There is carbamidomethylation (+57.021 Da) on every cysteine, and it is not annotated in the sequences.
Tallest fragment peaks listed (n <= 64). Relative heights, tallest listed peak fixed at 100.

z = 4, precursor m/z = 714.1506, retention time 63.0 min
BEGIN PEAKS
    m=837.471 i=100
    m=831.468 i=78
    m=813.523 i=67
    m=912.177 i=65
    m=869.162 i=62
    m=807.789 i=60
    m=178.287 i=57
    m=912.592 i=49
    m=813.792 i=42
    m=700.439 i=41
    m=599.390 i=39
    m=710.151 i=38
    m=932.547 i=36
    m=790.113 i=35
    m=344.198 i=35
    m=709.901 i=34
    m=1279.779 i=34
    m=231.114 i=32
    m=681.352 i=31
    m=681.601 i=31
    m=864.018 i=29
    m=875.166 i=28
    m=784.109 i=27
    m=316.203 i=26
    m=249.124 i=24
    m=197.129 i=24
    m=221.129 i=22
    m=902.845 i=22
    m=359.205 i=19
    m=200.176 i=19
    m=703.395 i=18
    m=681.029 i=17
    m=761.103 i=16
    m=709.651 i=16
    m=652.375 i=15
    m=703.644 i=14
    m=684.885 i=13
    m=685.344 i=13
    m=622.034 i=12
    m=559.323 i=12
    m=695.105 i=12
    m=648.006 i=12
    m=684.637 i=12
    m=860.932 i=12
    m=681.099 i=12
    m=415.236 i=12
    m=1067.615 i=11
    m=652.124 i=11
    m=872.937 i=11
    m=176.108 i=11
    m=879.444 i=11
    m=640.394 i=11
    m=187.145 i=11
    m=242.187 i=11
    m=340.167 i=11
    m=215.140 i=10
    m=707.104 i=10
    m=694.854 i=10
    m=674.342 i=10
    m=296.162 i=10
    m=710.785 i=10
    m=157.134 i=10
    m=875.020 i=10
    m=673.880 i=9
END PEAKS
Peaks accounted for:
599.390 y5
700.439 y6
813.523 y7
912.592 y8
1279.779 y12
640.394 y12(2+)
864.018 y16(2+)
932.547 y17(2+)
622.034 y17(3+)
1067.615 y20(2+)
761.103 y21(3+)
784.109 y22(3+)
807.789 y23(3+)
831.468 y24(3+)
869.162 y25(3+)
652.124 y25(4+)
902.845 y26(3+)
249.124 b2
648.006 b19(3+)
681.029 b20(3+)
231.114 b2-H2O
344.198 b3-H2O
415.236 b4-H2O
221.129 a2
709.651 parent-H2O(4+)
709.901 parent-NH3(4+)
187.145 internal-TI-CO
197.129 internal-TI-H2O
215.140 internal-TI
652.375 y25(4+) M+1
710.151 parent-NH3(4+) M+1
Best hit: FTIAAS(-h2o)FGNVHGVYKPGNVVLTPTILR
Confidence in the match: favoured
Alternatives: nothing close
Neutral mass: 2852.573 Da

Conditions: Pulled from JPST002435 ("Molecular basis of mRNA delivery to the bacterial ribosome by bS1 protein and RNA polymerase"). organism=Escherichia coli. Experimental condition: fraction: peptide SEC fraction 7. Peptides were produced with trypsin as the protease. Acquired on Orbitrap Fusion Lumos with HCD.